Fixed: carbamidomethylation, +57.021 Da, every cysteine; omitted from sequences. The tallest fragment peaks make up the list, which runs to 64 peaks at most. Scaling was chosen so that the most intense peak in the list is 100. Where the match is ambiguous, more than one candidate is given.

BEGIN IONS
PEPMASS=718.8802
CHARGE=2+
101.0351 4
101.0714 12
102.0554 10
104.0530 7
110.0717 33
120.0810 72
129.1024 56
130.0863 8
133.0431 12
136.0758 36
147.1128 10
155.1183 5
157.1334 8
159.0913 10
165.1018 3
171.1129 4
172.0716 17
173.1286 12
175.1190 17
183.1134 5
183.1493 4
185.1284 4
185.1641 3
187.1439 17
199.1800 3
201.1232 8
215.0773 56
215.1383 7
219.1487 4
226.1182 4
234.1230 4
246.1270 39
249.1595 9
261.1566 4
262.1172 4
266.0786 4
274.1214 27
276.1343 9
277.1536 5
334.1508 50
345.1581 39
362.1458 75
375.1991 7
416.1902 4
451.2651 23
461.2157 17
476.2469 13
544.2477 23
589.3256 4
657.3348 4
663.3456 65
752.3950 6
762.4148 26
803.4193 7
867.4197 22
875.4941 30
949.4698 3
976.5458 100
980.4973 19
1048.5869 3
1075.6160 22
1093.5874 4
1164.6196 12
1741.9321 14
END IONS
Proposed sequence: [+43.0058]-GNFVTLVPDLYR
Estimated probability: 90%
Modified residues: carbamylation on the N-terminus | Chemical formula: C66H101N17O19 | Monoisotopic mass: 1435.7460 Da | Intensity explained: 60% | From protein: Dienelactone hydrolase domain-containing protein (NEMVEDRAFT_v1g164392, A7RZ37) | Location: 80-91 | Organism: Nematostella vectensis | Precursor neutral mass: 1435.746 Da | Residues whose order the peaks leave open: P8-D9, L10-Y11
Fragment annotation:
  976.5458 y8
  362.1458 b3
  120.0810 Imm-F
  663.3456 y5
  215.0773 b2
  334.1508 a3
  136.0758 Imm-Y
  875.4941 y7
  762.4148 y6
  451.2651 y3
  544.2477 b5-18
  1075.6160 y9
  461.2157 b4
  175.1190 y1
  187.1439 TL-28 internal
  173.1286 VT-28 internal
  249.1595 LY-28 internal
  201.1232 VT internal
  215.1383 TL internal
  277.1536 LY internal
  183.1134 VT-18 internal
  657.3348 b6-18
  101.0351 b1
  262.1172 NF internal
  234.1230 NF-28 internal

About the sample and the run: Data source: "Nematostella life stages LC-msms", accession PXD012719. Taxon: Nematostella vectensis. Cleavage enzyme: trypsin. Recorded on Q Exactive. Fragments with a clear isotope pattern were recalculated as singly charged ions.